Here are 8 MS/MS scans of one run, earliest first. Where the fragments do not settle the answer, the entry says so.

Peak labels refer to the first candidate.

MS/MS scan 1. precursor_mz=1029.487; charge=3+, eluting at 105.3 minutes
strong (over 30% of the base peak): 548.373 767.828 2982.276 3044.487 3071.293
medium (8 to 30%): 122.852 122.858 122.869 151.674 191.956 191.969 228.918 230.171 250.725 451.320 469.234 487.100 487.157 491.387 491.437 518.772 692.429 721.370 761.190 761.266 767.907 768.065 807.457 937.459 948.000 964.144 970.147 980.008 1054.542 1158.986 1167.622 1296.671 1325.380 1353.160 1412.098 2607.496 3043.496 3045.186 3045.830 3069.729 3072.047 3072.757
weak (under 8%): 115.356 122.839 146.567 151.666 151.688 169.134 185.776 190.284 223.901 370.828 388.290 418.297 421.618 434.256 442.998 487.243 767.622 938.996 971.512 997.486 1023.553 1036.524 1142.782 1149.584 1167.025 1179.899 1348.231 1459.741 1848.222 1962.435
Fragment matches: 434.256 [b1], 451.320 [y1], 548.373 [y2], 692.429 [y4], 721.370 [b4], 937.459 [b6-H2O], 1036.524 [b7-H2O], 1054.542 [b7], 1167.622 [b8], 1296.671 [b9], 1459.741 [b10]
ID: (tmtpro)-ESAEFSVLEYSEM(ox)GSS(ph)FNGSPK(tmtpro)
Posterior probability: 35%
Lower-ranked matches: (tmtpro)-ESAEFSVLEYSEM(ox)GS(ph)SFNGSPK(tmtpro), probability 30%; (tmtpro)-ESAEFSVLEYS(ph)EM(ox)GSSFNGSPK(tmtpro), probability 15%; (tmtpro)-ESAEFSVLEY(ph)SEM(ox)GSSFNGSPK(tmtpro), probability 10%
Localization is not certain.

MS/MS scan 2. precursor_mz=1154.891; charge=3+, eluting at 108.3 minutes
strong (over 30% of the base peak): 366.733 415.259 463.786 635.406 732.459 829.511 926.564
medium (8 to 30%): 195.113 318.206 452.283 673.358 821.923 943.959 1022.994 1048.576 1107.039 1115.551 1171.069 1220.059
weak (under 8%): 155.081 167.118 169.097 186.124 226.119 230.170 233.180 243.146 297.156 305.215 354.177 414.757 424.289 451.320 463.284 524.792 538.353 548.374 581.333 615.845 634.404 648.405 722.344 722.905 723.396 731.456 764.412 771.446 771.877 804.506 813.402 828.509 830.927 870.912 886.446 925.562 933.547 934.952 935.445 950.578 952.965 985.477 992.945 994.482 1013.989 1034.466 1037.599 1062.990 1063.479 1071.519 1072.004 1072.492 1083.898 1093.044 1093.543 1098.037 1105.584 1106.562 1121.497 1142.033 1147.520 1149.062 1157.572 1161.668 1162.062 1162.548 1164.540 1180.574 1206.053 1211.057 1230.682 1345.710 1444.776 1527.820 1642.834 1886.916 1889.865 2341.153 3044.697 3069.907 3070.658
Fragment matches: 155.081 [int(GP)], 167.118 [int(PP-CO)], 169.097 [int(PA)], 195.113 [int(PP)], 226.119 [int(QP)], 297.156 [int(PAQ)], 305.215 [cleaved tag], 318.206 [y3++], 354.177 [int(GPAQ)], 366.733 [y4++], 415.259 [y5++], 424.289 [a1], 451.320 [y1], 452.283 [b1], 463.786 [y6++], 524.792 [b6++], 538.353 [y2], 581.333 [b7++], 615.845 [b8-H3PO4++], 635.406 [y3], 648.405 [b3], 673.358 [b9-H3PO4++], 722.344 [b9++], 732.459 [y4], 771.877 [b10++], 804.506 [b4], 813.402 [b11-H3PO4++], 829.511 [y5], 870.912 [b12-H3PO4++], 926.564 [y6], 933.547 [b5], 992.945 [b14-H3PO4++], 1037.599 [y7-NH3], 1048.576 [b6], 1161.668 [b7], 1220.059 [b19-H3PO4++], 1230.682 [b8-H3PO4], 1345.710 [b9-H3PO4], 1444.776 [b10-H3PO4]
ID: (tmtpro)-FPVREDLS(ph)DVT(ph)DEDTGPAQPPPPSK(tmtpro)
Posterior probability: 98%
Chemical formula: C133[13C]14H232N32[15N]4O55P2; Share of listed intensity explained: 71%; Bond coverage: 14 of 24

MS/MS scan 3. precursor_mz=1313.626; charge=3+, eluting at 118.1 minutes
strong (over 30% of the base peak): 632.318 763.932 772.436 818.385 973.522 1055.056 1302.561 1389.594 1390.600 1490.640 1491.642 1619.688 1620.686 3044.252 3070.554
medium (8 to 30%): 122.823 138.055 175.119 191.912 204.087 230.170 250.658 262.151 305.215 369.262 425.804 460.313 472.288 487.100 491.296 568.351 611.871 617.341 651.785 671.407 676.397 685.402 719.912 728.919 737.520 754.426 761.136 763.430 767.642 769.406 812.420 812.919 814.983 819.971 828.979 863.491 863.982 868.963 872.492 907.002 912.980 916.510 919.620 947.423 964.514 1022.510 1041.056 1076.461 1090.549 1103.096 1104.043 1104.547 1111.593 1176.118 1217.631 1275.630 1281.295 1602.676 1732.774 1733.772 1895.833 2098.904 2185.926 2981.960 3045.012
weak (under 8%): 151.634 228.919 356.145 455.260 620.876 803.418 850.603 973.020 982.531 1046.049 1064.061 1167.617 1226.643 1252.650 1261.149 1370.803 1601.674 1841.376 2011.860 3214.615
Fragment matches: 175.119 [y1], 262.151 [y2], 305.215 [cleaved tag], 356.145 [int(PEE)], 369.262 [b1++], 425.804 [b2++], 455.260 [y4-NH3], 460.313 [b3-H3PO4++], 472.288 [y4], 568.351 [b5-H3PO4++], 611.871 [b6-H3PO4++], 617.341 [b5++], 632.318 [y5], 651.785 [y11++], 685.402 [b7-H3PO4++], 728.919 [b8-H3PO4++], 737.520 [b1], 772.436 [b9-H3PO4++], 812.420 [b9-H2O++], 812.919 [b9-H2O++ isotope], 818.385 [y7], 828.979 [b10-H3PO4++], 850.603 [b2], 868.963 [b10-H2O++], 872.492 [b11-H3PO4++], 919.620 [b3-H3PO4], 947.423 [y8], 973.522 [b13-H3PO4++], 1022.510 [b13++], 1055.056 [b14-H3PO4++], 1076.461 [y9], 1104.043 [b14++], 1104.547 [b14++ isotope], 1111.593 [b15-H3PO4++], 1176.118 [b16-H3PO4++], 1226.643 [b17-H3PO4++], 1275.630 [b17++], 1302.561 [y11], 1389.594 [y12], 1390.600 [y12 isotope], 1490.640 [y13], 1491.642 [y13 isotope], 1601.674 [y28++], 1619.688 [y14], 1620.686 [y14 isotope], 1732.774 [y15], 1733.772 [y15 isotope], 1895.833 [y16]
ID: (tmtpro)-K(tmtpro)IS(ph)SESFSSLSSDYLETSPEEEGEC(cam)PLSR
Posterior probability: 95%
Chemical formula: C152[13C]14H263N36[15N]4O65PS; Share of listed intensity explained: 63%; Bond coverage: 16 of 28

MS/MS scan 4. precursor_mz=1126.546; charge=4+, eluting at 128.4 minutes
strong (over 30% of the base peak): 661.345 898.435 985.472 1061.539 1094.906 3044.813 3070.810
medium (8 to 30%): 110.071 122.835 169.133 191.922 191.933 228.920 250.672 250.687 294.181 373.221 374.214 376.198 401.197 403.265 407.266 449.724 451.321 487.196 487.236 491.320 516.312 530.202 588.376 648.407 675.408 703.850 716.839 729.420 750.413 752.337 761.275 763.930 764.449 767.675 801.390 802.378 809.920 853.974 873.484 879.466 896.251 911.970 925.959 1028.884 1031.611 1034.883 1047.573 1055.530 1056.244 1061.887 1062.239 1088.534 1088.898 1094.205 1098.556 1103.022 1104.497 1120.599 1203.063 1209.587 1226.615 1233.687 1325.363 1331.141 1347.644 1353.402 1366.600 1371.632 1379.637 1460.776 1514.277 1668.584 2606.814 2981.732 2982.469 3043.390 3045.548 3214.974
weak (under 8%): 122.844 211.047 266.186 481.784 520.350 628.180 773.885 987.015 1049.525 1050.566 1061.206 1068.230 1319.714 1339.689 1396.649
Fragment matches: 110.071 [immonium H], 294.181 [int(PPV)], 374.214 [y4], 401.197 [y8++], 407.266 [int(PPVL)], 449.724 [y9++], 520.350 [int(PPVLI)], 648.407 [int(PPVLIQ)], 661.345 [b4-H3PO4], 716.839 [b10++], 801.390 [y8], 873.484 [y17++], 898.435 [y9], 985.472 [y10], 1050.566 [y21++], 1098.556 [y11], 1104.497 [b16++], 1209.587 [y12-NH3], 1226.615 [y12], 1339.689 [y13], 1379.637 [b22++]
ID: (tmtpro)-EASS(ph)PPTHIQLQEEM(ox)EPVEGPAPPVLIQLSPPNTDAGAR
Posterior probability: 55%
Lower-ranked matches: (tmtpro)-EAS(ph)SPPTHIQLQEEM(ox)EPVEGPAPPVLIQLSPPNTDAGAR, probability 30%
Localization is not certain.

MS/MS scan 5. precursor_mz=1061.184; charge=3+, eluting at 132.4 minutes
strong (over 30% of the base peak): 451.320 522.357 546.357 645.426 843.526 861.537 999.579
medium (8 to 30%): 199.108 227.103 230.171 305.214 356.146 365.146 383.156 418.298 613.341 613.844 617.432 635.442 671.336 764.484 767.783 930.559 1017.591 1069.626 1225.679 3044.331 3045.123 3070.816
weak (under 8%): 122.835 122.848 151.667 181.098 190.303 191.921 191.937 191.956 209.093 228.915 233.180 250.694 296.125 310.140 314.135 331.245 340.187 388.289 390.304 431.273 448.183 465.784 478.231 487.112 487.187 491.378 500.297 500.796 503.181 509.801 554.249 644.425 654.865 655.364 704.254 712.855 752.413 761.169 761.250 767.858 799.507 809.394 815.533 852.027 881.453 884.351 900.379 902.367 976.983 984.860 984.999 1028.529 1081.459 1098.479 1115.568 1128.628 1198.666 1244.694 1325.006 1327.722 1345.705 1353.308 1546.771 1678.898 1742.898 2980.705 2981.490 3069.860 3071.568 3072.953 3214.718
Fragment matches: 181.098 [int(PT-H2O)], 199.108 [int(PT)], 209.093 [int(PE-H2O)], 227.103 [int(PE)], 296.125 [int(PES-H2O)], 305.214 [cleaved tag], 314.135 [int(PES)], 340.187 [int(PEL)], 356.146 [int(PEE)], 390.304 [a1], 418.298 [b1], 431.273 [y5++], 451.320 [y1], 465.784 [y6-H3PO4++], 503.181 [int(PEEM(ox))], 522.357 [y2], 546.357 [b2], 554.249 [int(PTPEE)], 617.432 [a3], 635.442 [y3], 645.426 [b3], 671.336 [y9++], 704.254 [int(PEEM(ox)SN)], 712.855 [y10-H3PO4++], 764.484 [y4], 815.533 [a5], 843.526 [b5], 861.537 [y5], 930.559 [y6-H3PO4], 1017.591 [y7-H3PO4], 1028.529 [y6], 1069.626 [b7], 1115.568 [y7], 1198.666 [b8], 1345.705 [b9], 1546.771 [b11], 1742.898 [b13-H3PO4]
ID: (tmtpro)-LQVPTPEEM(ox)SNLT(ph)PESS(ph)PELAK(tmtpro)
Posterior probability: 98%
Chemical formula: C119[13C]14H221N27[15N]4O51P2S; Share of listed intensity explained: 62%; Bond coverage: 16 of 21

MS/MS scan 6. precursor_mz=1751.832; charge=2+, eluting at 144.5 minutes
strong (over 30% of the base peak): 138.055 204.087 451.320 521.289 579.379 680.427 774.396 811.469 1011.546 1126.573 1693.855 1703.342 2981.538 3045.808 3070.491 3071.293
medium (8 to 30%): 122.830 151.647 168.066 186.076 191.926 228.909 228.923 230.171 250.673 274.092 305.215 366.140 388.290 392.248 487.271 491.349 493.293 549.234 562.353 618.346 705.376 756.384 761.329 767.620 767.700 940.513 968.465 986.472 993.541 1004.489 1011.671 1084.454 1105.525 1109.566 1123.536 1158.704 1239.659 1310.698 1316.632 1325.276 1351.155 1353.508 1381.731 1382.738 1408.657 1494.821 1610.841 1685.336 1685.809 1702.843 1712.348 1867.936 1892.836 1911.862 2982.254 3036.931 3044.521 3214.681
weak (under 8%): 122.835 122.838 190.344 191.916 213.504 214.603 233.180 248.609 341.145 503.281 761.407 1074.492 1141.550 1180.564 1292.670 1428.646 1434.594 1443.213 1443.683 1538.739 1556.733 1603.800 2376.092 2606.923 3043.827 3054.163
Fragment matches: 305.215 [cleaved tag], 392.248 [b1], 451.320 [y1], 493.293 [a2], 503.281 [b2-H2O], 521.289 [b2], 562.353 [y2-NH3], 579.379 [y2], 618.346 [b3], 680.427 [y3], 705.376 [b4], 774.396 [b5-H3PO4], 811.469 [y4], 940.513 [y5], 986.472 [b7-H3PO4], 993.541 [y6-H2O], 1011.546 [y6], 1084.454 [b7], 1123.536 [b8-H3PO4], 1126.573 [y7], 1180.564 [b9-H3PO4], 1239.659 [y8], 1310.698 [y9], 1381.731 [y10], 1382.738 [y10 isotope], 1434.594 [b11-H2O], 1494.821 [y11], 1538.739 [b13-H3PO4], 1702.843 [prec-H3PO4++], 1703.342 [prec-H3PO4++ isotope]
ID: (tmtpro)-SEPSS(ph)PDHGSSAIEQDLAALDAEMTQK(tmtpro)
Posterior probability: 90%
Chemical formula: C131[13C]14H235N34[15N]4O57PS; Share of listed intensity explained: 48%; Bond coverage: 16 of 26

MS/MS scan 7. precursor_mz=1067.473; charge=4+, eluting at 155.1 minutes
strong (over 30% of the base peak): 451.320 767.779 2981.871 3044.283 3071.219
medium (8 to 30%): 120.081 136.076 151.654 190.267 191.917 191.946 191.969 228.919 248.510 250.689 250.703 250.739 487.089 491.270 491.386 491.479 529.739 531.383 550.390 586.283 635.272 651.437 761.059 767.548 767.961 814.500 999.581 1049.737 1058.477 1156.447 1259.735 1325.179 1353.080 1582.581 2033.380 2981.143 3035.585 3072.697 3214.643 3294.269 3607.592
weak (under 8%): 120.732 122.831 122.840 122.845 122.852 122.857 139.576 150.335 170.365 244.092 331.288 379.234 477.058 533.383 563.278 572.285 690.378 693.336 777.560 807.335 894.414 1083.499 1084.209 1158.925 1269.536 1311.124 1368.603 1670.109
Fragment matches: 120.081 [immonium F], 136.076 [immonium Y], 244.092 [int(GEG)], 451.320 [y1], 550.390 [y2], 651.437 [y3], 690.378 [b3], 814.500 [y4], 999.581 [y6], 1156.447 [b7-H3PO4], 1259.735 [y8], 1269.536 [b8-H3PO4], 1368.603 [b9-H3PO4]
ID: (tmtpro)-QQES(ph)DDS(ph)LVDYGEGGEGQFNEDGSFIGQYTVK(tmtpro)
Posterior probability: 90%
Chemical formula: C165[13C]14H268N40[15N]4O72P2; Share of listed intensity explained: 21%; Bond coverage: 7 of 31

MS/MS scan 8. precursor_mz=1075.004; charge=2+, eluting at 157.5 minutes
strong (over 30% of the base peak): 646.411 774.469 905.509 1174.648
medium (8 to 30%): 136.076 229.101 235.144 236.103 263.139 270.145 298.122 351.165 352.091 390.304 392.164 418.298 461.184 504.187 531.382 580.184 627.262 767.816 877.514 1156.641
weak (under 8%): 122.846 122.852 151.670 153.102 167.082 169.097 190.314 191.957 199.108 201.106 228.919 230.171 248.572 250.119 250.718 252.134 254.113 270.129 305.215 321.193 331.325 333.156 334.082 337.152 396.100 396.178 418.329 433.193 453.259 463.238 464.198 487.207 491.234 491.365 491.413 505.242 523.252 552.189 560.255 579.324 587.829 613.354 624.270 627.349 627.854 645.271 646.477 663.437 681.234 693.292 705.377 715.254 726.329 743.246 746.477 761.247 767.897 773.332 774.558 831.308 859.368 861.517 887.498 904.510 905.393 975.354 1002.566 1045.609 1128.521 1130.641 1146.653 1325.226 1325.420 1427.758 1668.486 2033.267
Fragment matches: 136.076 [immonium Y], 169.097 [int(PA)], 199.108 [int(TP)], 201.106 [int(MP-CO)], 229.101 [int(MP)], 235.144 [int(YV-CO)], 252.134 [int(PAT-H2O)], 263.139 [int(YV)], 270.145 [int(PAT)], 305.215 [cleaved tag], 334.082 [int(PSS(ph)-H2O)], 352.091 [int(PSS(ph))], 390.304 [a1], 392.164 [int(PMY)], 396.100 [int(S(ph)PM)], 396.178 [y3], 418.298 [b1], 491.234 [int(PMYV)], 531.382 [b2], 580.184 [int(PSS(ph)PM)], 624.270 [y5], 646.411 [b3], 693.292 [y6-H3PO4], 743.246 [int(PSS(ph)PMY)], 746.477 [a4], 774.469 [b4], 877.514 [a5], 887.498 [b5-H2O], 905.509 [b5], 975.354 [y8], 1002.566 [b6], 1146.653 [a8], 1156.641 [b8-H2O], 1174.648 [b8], 1427.758 [b11-H3PO4]
ID: (tmtpro)-ILDQMPATPSS(ph)PMYVD
Posterior probability: 95%
Chemical formula: C85[13C]7H147N18[15N]2O32PS2; Share of listed intensity explained: 62%; Bond coverage: 9 of 15

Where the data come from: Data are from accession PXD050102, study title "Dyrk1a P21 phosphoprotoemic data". Sample organism: Mus musculus. Whole brains snap-frozen, trypsin-digested, fractionated by solid-phase extraction; phosphopeptides enriched by site-specific antibody immunoaffinity (protein A beads); LC-MS/MS on Orbitrap Fusion. The sample: material: whole brain; time: postnatal day 21; extract: phosphopeptide immunoaffinity enrichment. The protease here was trypsin. Instrument: Orbitrap Fusion (fragmentation by HCD).